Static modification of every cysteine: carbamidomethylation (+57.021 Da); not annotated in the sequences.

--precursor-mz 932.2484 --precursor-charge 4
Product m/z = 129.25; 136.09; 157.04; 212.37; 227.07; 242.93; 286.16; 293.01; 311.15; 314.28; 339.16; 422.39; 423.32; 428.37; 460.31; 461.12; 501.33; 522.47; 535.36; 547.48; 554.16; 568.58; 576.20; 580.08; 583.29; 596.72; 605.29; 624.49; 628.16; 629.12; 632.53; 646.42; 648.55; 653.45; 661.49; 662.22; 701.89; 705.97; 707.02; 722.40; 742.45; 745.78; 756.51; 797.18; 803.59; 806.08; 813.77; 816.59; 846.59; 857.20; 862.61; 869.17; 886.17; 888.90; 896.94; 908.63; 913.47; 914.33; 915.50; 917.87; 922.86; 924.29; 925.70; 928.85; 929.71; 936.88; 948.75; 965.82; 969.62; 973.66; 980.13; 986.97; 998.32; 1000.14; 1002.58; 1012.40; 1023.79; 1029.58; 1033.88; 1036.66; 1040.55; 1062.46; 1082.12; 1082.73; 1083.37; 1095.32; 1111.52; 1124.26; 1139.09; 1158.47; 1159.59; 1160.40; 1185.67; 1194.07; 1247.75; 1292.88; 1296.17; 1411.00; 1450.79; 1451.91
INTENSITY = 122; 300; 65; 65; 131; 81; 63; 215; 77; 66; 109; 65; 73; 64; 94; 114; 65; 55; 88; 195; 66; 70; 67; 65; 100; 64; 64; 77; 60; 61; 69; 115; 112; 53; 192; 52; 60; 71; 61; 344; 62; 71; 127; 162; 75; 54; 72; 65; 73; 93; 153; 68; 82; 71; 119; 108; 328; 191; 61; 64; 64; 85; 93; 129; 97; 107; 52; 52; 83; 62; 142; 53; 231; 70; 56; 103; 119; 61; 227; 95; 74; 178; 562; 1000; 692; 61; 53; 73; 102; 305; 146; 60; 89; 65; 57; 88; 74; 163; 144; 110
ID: (+43.01)-LSLGYSHDIEYEIPAGITIVTPKPTEIVVSGIDR (prob. 80%)
Measured neutral mass: 3724.964 Da
What each peak is:
129.25  a1
136.09  imm Y
460.31  y4
547.48  y5
580.08  b10++
646.42  y6
661.49  b11++
756.51  y14++
806.08  y15++
857.20  y24+++
862.61  y16++
913.47  y17++
969.62  y18++ or y9-H2O
998.32  y19++
1029.58  b9
1033.88  y20++
1082.12  y21++
1139.09  y22++
1158.47  b10 or b21++
1185.67  y11
1411.00  y13
1450.79  b12
1451.91  b12 iso1

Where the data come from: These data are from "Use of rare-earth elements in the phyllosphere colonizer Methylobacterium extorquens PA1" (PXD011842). Derived from Methylorubrum extorquens PA1. The sample: strain: PA1; material: bacterial cells. Peptides were produced with trypsin as the protease. Spectra were acquired by HCD fragmentation; the instrument was Orbitrap Fusion. The fragment scans are low resolution (about ±0.5 m/z).